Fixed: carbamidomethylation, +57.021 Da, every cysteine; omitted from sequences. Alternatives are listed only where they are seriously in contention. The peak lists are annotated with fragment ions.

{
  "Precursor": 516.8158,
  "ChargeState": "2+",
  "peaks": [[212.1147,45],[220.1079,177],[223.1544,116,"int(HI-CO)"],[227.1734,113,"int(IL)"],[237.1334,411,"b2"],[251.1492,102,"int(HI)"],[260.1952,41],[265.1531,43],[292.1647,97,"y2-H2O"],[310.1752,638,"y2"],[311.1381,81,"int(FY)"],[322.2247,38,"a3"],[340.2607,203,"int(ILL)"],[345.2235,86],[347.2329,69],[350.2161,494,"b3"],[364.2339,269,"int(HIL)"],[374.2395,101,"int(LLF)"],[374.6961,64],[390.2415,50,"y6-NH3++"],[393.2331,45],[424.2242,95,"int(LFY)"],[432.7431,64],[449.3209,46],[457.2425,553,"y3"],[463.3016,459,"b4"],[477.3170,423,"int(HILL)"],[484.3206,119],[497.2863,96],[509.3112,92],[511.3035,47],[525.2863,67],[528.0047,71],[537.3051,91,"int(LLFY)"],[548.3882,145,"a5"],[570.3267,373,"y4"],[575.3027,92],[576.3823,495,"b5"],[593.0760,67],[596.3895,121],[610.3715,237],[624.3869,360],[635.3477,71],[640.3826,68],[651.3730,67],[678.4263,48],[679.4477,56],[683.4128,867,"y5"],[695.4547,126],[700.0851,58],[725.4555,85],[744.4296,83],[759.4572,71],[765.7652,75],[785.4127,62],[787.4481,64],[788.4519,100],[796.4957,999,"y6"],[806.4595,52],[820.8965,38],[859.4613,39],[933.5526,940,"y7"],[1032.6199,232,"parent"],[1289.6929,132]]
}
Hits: {"VHILLFYK": 0.99}
PTMs: none
Molecular formula: C53H81N11O10
Share of listed intensity explained: 72%
Bond coverage: 6 of 7
Source protein: 26S proteasome non-ATPase regulatory subunit 10 (Psmd10, Q9Z2X2)
Location: 155-162
Protein's organism: Mus musculus
Cleavage: one end was not made by the enzyme
Stretches of unproven order: Y7-K8

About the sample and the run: The sample was sourced from Mus musculus. Recorded for this sample: treatment: proximity-dependent biotinylation of Lima1 interactors; extract: anti-biotin antibody enrichment of biotinylated peptides. The sample was digested using trypsin. The experiment used timsTOF Pro as its mass spectrometer. The peak lists were processed by MaxQuant, which moves fragments of known charge to their 1+ m/z.